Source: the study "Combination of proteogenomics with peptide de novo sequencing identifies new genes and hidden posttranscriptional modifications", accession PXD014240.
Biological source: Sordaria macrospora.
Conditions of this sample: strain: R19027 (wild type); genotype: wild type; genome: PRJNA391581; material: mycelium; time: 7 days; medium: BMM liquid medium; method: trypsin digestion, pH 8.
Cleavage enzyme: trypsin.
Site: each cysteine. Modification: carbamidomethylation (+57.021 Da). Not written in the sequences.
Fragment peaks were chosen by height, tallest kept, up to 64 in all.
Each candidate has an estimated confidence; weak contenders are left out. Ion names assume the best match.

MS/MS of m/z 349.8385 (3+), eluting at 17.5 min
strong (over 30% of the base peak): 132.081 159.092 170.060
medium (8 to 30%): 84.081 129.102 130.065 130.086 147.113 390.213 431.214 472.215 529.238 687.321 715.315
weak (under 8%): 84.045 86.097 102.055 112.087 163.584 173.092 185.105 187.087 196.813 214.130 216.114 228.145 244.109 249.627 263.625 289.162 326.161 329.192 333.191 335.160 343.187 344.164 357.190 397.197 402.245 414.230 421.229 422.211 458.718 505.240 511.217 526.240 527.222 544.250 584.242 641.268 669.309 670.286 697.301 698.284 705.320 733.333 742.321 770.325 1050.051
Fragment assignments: y(1) +K = 147.113, y(2) +W = 333.191, y(3) +G = 390.213, y(4) +D = 505.240, y(6) +AE = 705.320, y(7)^2 +R = 431.214, b(2) +WR = 343.187, b(6) = 715.315, y(1)-H2O = 129.102, y(1)-NH3 = 130.086, y(7)-H2O^2 = 422.211, b(2)-NH3 = 326.161, b(2)-NH3^2 = 163.584, b(3)-NH3 = 397.197, b(4)-NH3 = 526.240, b(4)-NH3^2 = 263.625, b(5)-NH3 = 641.268, b(6)-H2O = 697.301, b(6)-NH3 = 698.284, a(6) = 687.321, precursor-NH3^3 = 344.164, internal RAE = 357.190, internal RAED = 472.215, Imm-E-H2O = 84.045, Imm-K-NH3 = 84.081, Imm-E = 102.055, Imm-R-NH3 = 112.087, Imm-W = 159.092
Candidate sequences:
* WRAEDGWK (confidence 99%)
Mods: none
Theoretical neutral mass: 1046.4934 Da
Mass error: +0.3 ppm
Bond coverage: 6 of 7
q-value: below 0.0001
Protein: 20beta-hydroxysteroid dehydrogenase (SMACR_07804, A0A8S8ZKZ8)
Position in protein: 275-282